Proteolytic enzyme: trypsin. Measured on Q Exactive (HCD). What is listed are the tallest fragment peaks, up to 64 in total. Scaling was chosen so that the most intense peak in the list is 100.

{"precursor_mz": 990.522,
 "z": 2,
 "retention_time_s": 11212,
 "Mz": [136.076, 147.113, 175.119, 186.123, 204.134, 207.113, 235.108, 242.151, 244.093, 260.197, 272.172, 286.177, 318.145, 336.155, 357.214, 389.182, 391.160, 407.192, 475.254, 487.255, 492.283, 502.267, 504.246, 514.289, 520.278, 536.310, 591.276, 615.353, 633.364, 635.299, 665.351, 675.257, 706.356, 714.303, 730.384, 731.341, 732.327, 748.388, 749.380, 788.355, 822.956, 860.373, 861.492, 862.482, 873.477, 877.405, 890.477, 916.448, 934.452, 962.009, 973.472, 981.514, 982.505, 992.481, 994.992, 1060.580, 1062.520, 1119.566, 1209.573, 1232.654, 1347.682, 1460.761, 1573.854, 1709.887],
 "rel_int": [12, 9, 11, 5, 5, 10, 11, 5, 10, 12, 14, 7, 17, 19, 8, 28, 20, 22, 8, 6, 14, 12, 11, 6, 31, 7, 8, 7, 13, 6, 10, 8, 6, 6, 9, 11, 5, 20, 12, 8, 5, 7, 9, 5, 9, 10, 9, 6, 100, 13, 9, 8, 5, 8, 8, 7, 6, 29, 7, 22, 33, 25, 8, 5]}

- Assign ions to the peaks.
  934.452 → y8
1347.682 → y11
520.278 → b5
1119.566 → y9
389.182 → b4-H2O
1460.761 → y12
407.192 → b4
1232.654 → y10
748.388 → b7
336.155 → b3
318.145 → b3-H2O
492.283 → a5
633.364 → b6
260.197 → y2
502.267 → b5-H2O
136.076 → Y immonium
235.108 → b2
207.113 → a2
665.351 → y5
147.113 → y1
873.477 → y15++
730.384 → b7-H2O
981.514 → precursor-H2O++
1573.854 → y13
615.353 → b6-H2O
536.310 → y4
286.177 → int(TAL)
916.448 → y8-H2O
822.956 → y14++

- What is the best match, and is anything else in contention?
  {"AYTALLDLK(+57.02)PGDEFEIK": "probable"}